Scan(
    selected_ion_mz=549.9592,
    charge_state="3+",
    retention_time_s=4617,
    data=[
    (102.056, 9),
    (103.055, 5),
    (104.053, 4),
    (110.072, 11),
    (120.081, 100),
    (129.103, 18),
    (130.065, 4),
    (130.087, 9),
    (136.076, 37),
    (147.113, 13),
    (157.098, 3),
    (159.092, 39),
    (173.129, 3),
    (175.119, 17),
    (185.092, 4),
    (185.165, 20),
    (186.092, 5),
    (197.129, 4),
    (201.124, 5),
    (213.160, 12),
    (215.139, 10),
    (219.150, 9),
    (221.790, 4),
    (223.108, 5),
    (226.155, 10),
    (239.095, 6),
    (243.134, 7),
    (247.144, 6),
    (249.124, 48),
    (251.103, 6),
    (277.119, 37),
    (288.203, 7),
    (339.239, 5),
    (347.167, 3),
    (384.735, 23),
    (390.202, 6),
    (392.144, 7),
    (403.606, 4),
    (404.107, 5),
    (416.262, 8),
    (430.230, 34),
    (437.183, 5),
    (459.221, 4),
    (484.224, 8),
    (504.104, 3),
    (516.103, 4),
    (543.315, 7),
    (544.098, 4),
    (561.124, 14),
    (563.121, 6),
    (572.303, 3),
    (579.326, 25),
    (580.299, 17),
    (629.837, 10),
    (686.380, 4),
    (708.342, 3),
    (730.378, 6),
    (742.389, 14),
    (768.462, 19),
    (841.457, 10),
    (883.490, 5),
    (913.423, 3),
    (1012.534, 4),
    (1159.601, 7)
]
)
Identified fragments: y1 +K (147.113) | y4 +PGE (430.230) | y5 +I (543.315) | y7 +PK (768.462) | y7++ (384.735) | y8 +D (883.490) | y9 +E (1012.534) | y10 +F (1159.601) | y10++ (580.299) | y11++ +V (629.837) | y12++ +I (686.380) | b2 +FE (277.119) | b3 +I (390.202) | y1-H2O (129.103) | y1-NH3 (130.087) | a2 (249.124) | int. IV-CO (185.165) | int. IV (213.160) | int. EI-CO (215.139) | int. VF-CO (219.150) | int. PK (226.155) | int. EI (243.134) | int. VF (247.144) | int. PKI (339.239) | int. FED (392.144) | immonium E (102.056) | immonium F (120.081)
Likeliest peptide: FEIVFEDPKIPGEK
Confidence in the match: 0.99
Next best: none in contention
PTMs: none
Monoisotopic mass: 1646.8556 Da
Cleavages seen: 9 of 13
Source protein: Bifunctional glutamate/proline--tRNA ligase (EPRS1, P07814)
Taxon: Homo sapiens
Measured neutral mass: 1646.856 Da
Residues the ladder does not order: F1-E2, P8-K9, P11-E13

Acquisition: Sample: Homo sapiens. Conditions of this sample: material: bladder tissue; method: LC-MS/MS, Q Exactive HF. The data were collected using HCD fragmentation.